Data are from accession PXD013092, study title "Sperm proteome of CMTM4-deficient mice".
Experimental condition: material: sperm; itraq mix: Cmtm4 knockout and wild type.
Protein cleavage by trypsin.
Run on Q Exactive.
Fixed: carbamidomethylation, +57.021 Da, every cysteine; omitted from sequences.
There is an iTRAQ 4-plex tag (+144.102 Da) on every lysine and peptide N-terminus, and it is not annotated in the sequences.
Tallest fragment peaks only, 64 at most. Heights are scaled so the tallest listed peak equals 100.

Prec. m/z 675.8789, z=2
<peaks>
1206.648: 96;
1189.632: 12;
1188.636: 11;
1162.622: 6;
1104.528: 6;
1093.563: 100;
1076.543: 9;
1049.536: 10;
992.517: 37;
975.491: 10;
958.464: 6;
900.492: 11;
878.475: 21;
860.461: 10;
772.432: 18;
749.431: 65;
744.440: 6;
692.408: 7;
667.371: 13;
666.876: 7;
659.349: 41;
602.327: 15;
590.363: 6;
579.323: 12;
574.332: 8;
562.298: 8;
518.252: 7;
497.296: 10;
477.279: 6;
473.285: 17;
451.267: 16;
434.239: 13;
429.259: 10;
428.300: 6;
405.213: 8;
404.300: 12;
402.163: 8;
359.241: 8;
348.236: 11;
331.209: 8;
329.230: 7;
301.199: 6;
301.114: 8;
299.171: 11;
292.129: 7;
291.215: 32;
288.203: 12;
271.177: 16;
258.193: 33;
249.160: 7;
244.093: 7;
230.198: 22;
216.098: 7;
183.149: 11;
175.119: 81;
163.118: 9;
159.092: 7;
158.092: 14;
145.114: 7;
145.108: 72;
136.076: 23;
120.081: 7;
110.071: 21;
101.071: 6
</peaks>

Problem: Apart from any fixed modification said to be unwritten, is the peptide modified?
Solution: The answer is no.

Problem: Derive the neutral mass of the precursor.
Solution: 1349.743 Da [(m/z − 1.00728) × 2].

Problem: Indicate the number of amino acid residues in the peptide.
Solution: The peptide has 10 residues.

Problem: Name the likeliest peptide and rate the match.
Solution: {"LTNEGIQYLR": 0.99}

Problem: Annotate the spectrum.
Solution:
101.071	immonium Q
136.076	immonium Y
145.108	tag ion
158.092	y1-17
175.119	y1
216.098	internal-TN
230.198	a1
244.093	internal-NE
258.193	b1
271.177	y2-17
288.203	y2
292.129	internal-QY
299.171	internal-GIQ
301.114	internal-NEG
359.241	b2
402.163	internal-TNEG
405.213	internal-IQY
434.239	y3-17
451.267	y3
473.285	b3
562.298	y4-17
574.332	a4
579.323	y4
602.327	b4
659.349	b5
666.876	prec-18^2+
667.371	prec-17^2+
692.408	y5
744.440	a6
749.431	y6
772.432	b6
860.461	y7-18
878.475	y7
900.492	b7
975.491	y8-17
992.517	y8
1076.543	y9-17
1093.563	y9

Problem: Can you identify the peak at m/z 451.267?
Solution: The peak at m/z 451.267 comes from y3, that is, the last 3 residues (YLR), charge 1+.

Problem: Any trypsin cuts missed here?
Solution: Zero.

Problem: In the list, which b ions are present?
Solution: b1, b2, b3, b4, b5, b6 and b7.

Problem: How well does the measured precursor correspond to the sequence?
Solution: Taking 675.8785 as the calculated m/z, the error equals +0.6 ppm.